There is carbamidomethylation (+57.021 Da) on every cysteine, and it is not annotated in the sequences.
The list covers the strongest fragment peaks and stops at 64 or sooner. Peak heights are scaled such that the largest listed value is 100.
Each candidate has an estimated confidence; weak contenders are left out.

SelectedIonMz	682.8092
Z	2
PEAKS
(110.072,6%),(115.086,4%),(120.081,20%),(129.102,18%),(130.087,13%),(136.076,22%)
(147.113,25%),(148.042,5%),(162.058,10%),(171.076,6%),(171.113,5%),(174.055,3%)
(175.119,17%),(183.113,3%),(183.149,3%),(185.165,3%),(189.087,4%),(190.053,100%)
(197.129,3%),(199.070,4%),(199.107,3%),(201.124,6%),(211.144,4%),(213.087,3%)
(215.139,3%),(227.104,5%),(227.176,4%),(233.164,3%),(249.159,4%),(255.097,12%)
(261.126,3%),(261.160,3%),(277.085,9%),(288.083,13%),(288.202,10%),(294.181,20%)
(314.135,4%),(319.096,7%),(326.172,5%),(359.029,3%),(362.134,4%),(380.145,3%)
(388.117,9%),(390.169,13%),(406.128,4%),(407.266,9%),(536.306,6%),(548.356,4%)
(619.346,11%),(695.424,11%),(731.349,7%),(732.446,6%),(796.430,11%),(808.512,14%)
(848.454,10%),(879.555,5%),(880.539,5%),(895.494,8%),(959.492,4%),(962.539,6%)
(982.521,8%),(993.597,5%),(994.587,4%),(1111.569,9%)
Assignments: y(1) 147.11; y(2) 294.18; y(3) 407.27; y(4) 536.31; y(6) 796.43; y(7) 959.49; b(1) 190.05; b(2) 319.10; b(3) 406.13; y(1)-H2O 129.10; y(1)-NH3 130.09; y(5)-CH4SO 619.35; y(7)-CH4SO 895.49; y(8)-CH4SO 982.52; y(9)-CH4SO 1111.57; b(2)-CH4SO 255.10; b(3)-H2O 388.12; a(1) 162.06; LF-CO internal 233.16; IM[+15.9949] internal 261.13; LF internal 261.16; M[+15.9949]E internal 277.09; ESY-H2O internal 362.13; ESY internal 380.15; IM[+15.9949]E internal 390.17; imm F 120.08; imm Y 136.08
ID: [+42.0106]-M[+15.9949]ESYIM[+15.9949]ELFK [99%]
Elemental formula: C61H93N11O20S2; Explained intensity: 63%; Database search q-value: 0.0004; Organism: Spodoptera frugiperda; Order not fixed by the main ion series: I5-M6

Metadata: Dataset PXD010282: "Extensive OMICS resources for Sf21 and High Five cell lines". Organisms in this study: Spodoptera frugiperda and Trichoplusia ni. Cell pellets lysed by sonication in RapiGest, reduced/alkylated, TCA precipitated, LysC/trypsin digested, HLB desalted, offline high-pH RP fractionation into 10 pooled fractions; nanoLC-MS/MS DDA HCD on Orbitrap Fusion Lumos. Recorded for this sample: strain: Sf21; material: cells; extract: tryptic peptides, high pH reversed-phase prefractionated; method: MaxQuant Andromeda peak list, HCD FTMS. Proteins were subjected to digestion with trypsin. Peaks come from MaxQuant's processed lists, in which most multiply charged fragments are given as 1+.